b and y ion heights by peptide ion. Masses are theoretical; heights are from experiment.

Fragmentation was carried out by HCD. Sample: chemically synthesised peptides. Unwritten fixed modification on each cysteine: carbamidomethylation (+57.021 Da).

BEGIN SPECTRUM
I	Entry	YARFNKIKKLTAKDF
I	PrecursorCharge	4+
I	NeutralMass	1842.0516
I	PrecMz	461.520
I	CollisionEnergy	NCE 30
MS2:
166.086 (Intensität 35) "y1",
196.108 (Intensität 2) "b3++",
235.108 (Intensität 7) "b2",
281.113 (Intensität 13) "y2",
291.150 (Intensität 6) "y5++",
347.692 (Intensität 4) "y6++",
355.222 (Intensität 4) "y9+++",
383.901 (Intensität 15) "b9+++",
390.711 (Intensität 10) "b6++",
391.209 (Intensität 12) "b3",
397.920 (Intensität 5) "y10+++",
409.208 (Intensität 14) "y3",
411.740 (Intensität 5) "y7++",
421.596 (Intensität 20) "b10+++",
447.253 (Intensität 14) "b7++",
455.278 (Intensität 4) "b11+++",
475.787 (Intensität 18) "y8++",
480.245 (Intensität 23) "y4",
511.301 (Intensität 11) "b8++",
521.656 (Intensität 34) "b13+++",
532.329 (Intensität 21) "y9++",
536.991 (Intensität 6) "y13+++",
559.998 (Intensität 33) "b14+++",
560.670 (Intensität 100) "y14+++",
575.348 (Intensität 20) "b9++",
581.293 (Intensität 32) "y5",
596.377 (Intensität 4) "y10++",
631.890 (Intensität 8) "b10++",
652.320 (Intensität 14) "b5",
682.414 (Intensität 3) "b11++",
694.377 (Intensität 11) "y6",
717.933 (Intensität 13) "b12++",
780.415 (Intensität 17) "b6",
822.472 (Intensität 10) "y7",
893.499 (Intensität 7) "b7",
1021.594 (Intensität 5) "b8"
END SPECTRUM

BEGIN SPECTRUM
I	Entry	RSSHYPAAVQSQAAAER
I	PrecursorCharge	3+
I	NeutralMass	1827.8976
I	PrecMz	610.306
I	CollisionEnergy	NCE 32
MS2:
175.119 (Intensität 15) "y1",
234.619 (Intensität 5) "b4++",
304.162 (Intensität 1) "y2",
316.151 (Intensität 25) "b5++",
364.677 (Intensität 14) "b6++",
375.199 (Intensität 9) "y3",
400.196 (Intensität 63) "b7++",
430.715 (Intensität 4) "y8++",
435.714 (Intensität 100) "b8++",
446.236 (Intensität 17) "y4",
468.231 (Intensität 34) "b4",
485.249 (Intensität 25) "b9++",
517.273 (Intensität 34) "y5",
549.278 (Intensität 19) "b10++",
592.794 (Intensität 8) "b11++",
599.812 (Intensität 19) "y12++",
631.295 (Intensität 72) "b5",
645.331 (Intensität 21) "y6",
656.823 (Intensität 3) "b12++",
681.344 (Intensität 2) "y13++",
692.342 (Intensität 4) "b13++",
732.363 (Intensität 73) "y7",
799.385 (Intensität 9) "b7",
860.422 (Intensität 58) "y8",
870.422 (Intensität 26) "b8",
959.490 (Intensität 20) "y9",
969.490 (Intensität 19) "b9",
1030.528 (Intensität 14) "y10",
1097.549 (Intensität 2) "b10",
1101.565 (Intensität 5) "y11",
1198.617 (Intensität 9) "y12"
END SPECTRUM

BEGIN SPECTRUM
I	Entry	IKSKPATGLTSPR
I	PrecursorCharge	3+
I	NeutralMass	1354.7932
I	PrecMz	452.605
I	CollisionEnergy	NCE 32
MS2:
175.119 (Intensität 13) "y1",
230.629 (Intensität 5) "y4++",
242.186 (Intensität 12) "b2",
272.172 (Intensität 14) "y2",
287.171 (Intensität 4) "y5++",
359.204 (Intensität 33) "y3",
363.729 (Intensität 4) "b7++",
392.240 (Intensität 5) "b8++",
450.251 (Intensität 53) "y9++",
460.251 (Intensität 100) "y4",
514.298 (Intensität 18) "y10++",
557.814 (Intensität 48) "y11++",
573.336 (Intensität 19) "y5",
621.862 (Intensität 96) "y12++",
630.357 (Intensität 45) "y6",
726.451 (Intensität 4) "b7",
731.405 (Intensität 22) "y7",
783.472 (Intensität 12) "b8",
802.442 (Intensität 11) "y8",
899.495 (Intensität 75) "y9"
END SPECTRUM

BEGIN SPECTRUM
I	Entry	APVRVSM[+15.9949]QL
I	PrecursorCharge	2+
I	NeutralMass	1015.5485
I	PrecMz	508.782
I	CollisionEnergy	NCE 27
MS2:
132.102 (Intensität 16) "y1",
169.097 (Intensität 19) "b2",
260.160 (Intensität 20) "y2",
268.166 (Intensität 5) "b3",
305.687 (Intensität 2) "b6++",
379.205 (Intensität 27) "b7++",
407.196 (Intensität 6) "y3",
424.267 (Intensität 21) "b4",
443.234 (Intensität 69) "b8++",
473.263 (Intensität 42) "y8++",
494.228 (Intensität 4) "y4",
523.335 (Intensität 25) "b5",
593.296 (Intensität 3) "y5",
610.367 (Intensität 29) "b6",
749.397 (Intensität 18) "y6",
757.403 (Intensität 100) "b7",
848.466 (Intensität 25) "y7",
885.461 (Intensität 51) "b8",
945.519 (Intensität 11) "y8"
END SPECTRUM

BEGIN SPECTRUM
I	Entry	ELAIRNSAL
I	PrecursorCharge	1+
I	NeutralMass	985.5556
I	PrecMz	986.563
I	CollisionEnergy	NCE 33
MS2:
243.134 (Intensität 29) "b2",
314.171 (Intensität 70) "b3",
427.255 (Intensität 16) "b4",
560.315 (Intensität 16) "y5",
583.356 (Intensität 72) "b5",
673.399 (Intensität 15) "y6",
697.399 (Intensität 26) "b6",
744.436 (Intensität 20) "y7",
784.431 (Intensität 18) "b7",
855.468 (Intensität 49) "b8",
857.520 (Intensität 100) "y8"
END SPECTRUM

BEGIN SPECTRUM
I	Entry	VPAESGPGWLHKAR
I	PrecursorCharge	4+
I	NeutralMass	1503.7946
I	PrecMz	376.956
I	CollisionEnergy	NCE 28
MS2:
175.119 (Intensität 11) "y1",
197.128 (Intensität 10) "b2",
246.156 (Intensität 11) "y2",
256.159 (Intensität 20) "y4++",
268.166 (Intensität 7) "b3",
312.701 (Intensität 20) "y5++",
322.187 (Intensität 78) "y8+++",
341.195 (Intensität 4) "y9+++",
374.251 (Intensität 29) "y3",
397.208 (Intensität 14) "b4",
405.740 (Intensität 20) "y6++",
434.251 (Intensität 100) "y7++",
469.249 (Intensität 16) "y13+++",
482.777 (Intensität 87) "y8++",
484.240 (Intensität 9) "b5",
511.310 (Intensität 60) "y4",
541.262 (Intensität 15) "b6",
554.804 (Intensität 19) "y10++",
619.325 (Intensität 12) "y11++",
624.394 (Intensität 32) "y5",
654.844 (Intensität 17) "y12++",
695.336 (Intensität 1) "b8",
810.473 (Intensität 6) "y6",
867.495 (Intensität 9) "y7",
964.548 (Intensität 2) "y8",
1021.569 (Intensität 1) "y9"
END SPECTRUM